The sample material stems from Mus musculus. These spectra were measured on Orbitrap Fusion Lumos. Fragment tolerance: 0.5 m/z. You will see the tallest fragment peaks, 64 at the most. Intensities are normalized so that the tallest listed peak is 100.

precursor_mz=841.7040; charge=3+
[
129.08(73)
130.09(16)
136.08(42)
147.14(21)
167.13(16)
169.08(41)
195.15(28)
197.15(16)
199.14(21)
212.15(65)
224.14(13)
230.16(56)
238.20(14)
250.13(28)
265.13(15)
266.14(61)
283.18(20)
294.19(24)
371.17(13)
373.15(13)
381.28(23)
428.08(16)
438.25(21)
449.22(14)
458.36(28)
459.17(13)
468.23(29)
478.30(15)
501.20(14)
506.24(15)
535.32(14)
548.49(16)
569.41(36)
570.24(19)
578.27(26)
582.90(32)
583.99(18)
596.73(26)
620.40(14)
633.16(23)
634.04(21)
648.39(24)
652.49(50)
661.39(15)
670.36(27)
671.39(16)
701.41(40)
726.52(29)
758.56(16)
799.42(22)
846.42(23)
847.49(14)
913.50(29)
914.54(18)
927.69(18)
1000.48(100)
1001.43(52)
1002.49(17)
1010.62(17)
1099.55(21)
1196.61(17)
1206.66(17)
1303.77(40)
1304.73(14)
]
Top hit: EPTKPLES(ph)PTS(ph)PVSNETTSSFK [leaning]; or EPT(ph)KPLES(ph)PTSPVSNETTSSFK [doubtful]; or EPTKPLES(ph)PT(ph)SPVSNETTSSFK [doubtful]; or EPTKPLESPT(ph)S(ph)PVSNETTSSFK [doubtful]
The doubt is over which residue is modified.
Annotated peaks (top candidate): [(1000.48, "y9"), (129.08, "y1-18"), (1001.43, "y9 isotope"), (569.41, "y5"), (468.23, "y4"), (913.50, "y8"), (670.36, "y6"), (294.19, "y2"), (648.39, "b6-18"), (381.28, "y3"), (799.42, "y7"), (199.14, "a2"), (147.14, "y1"), (1099.55, "y10"), (438.25, "b4-18"), (927.69, "b16(2+)"), (914.54, "y8 isotope"), (1196.61, "y11"), (535.32, "b5-18")]